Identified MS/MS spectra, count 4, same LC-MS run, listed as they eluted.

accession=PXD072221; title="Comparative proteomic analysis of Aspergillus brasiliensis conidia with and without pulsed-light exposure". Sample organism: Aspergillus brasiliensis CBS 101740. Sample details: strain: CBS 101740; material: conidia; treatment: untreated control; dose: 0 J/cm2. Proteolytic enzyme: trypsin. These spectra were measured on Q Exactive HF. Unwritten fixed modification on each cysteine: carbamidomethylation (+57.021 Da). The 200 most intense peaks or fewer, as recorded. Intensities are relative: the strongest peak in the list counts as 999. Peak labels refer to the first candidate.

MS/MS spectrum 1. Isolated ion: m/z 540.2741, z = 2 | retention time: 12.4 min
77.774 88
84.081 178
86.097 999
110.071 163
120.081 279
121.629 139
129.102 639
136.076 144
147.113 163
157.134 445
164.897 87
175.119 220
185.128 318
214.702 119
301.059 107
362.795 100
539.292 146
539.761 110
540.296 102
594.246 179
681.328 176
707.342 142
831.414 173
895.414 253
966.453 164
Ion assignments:
84.081 → K-NH3 immonium
86.097 → L/I immonium
129.102 → y1-H2O
147.113 → y1
157.134 → a2
185.128 → b2
594.246 → y5
707.342 → y6
831.414 → y8-CH4SO
895.414 → y8
966.453 → y9
Peptide call: IASTIM[+15.9949]NDAK
Estimated probability: 99%
Error: +0.7 ppm
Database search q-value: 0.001

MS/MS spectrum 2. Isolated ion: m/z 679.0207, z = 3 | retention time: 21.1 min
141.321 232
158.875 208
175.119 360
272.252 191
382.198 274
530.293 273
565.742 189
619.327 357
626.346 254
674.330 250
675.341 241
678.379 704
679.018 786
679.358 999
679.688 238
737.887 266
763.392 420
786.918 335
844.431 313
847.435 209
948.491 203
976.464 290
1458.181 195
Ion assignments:
175.119 → y1
382.198 → y6 2+
530.293 → y9 2+
619.327 → b5
626.346 → y5
679.018 → p 3+
679.358 → p 3+ isotope
679.688 → p 3+ 2nd isotope
763.392 → y6
847.435 → b7
976.464 → b8
Peptide call: RFSLDVEEPAKHSNHLR
Estimated probability: 90%
Error: +0.4 ppm
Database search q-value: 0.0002

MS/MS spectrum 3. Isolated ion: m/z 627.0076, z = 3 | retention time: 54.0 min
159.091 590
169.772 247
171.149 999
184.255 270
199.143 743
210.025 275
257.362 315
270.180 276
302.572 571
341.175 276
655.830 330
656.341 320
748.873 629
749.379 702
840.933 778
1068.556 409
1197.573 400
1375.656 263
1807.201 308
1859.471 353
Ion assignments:
159.091 → W immonium
171.149 → a2
199.143 → b2
270.180 → b3
655.830 → y10 2+
748.873 → y11 2+
749.379 → y11 2+ isotope
840.933 → y13 2+
1197.573 → y9
Peptide call: VVAIWIEELREHEQK
Estimated probability: 90%
Error: +0.5 ppm
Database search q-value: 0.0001

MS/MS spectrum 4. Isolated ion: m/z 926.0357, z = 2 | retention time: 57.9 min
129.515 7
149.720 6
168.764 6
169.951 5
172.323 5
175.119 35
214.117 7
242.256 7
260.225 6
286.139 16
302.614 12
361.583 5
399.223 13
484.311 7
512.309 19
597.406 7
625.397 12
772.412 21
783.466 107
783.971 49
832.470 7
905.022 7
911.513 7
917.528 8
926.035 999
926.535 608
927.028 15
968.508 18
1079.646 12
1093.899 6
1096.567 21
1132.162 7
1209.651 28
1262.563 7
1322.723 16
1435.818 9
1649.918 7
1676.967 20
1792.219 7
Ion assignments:
175.119 → y1
286.139 → b3
399.223 → b4
484.311 → a5
512.309 → b5
625.397 → b6
772.412 → y6
783.466 → y13 2+
783.971 → y13 2+ isotope
832.470 → y14-NH3 2+
917.528 → p-NH3 2+
926.035 → p 2+
926.535 → p 2+ isotope
927.028 → p 2+ 2nd isotope
968.508 → y8-NH3
1079.646 → b10
1096.567 → y9-NH3
1209.651 → y10-NH3
1322.723 → y11-NH3
1435.818 → y12-NH3
1676.967 → b15
Peptide call: IGDILILQGRPCQVIR
Estimated probability: 90%
Error: +0.4 ppm
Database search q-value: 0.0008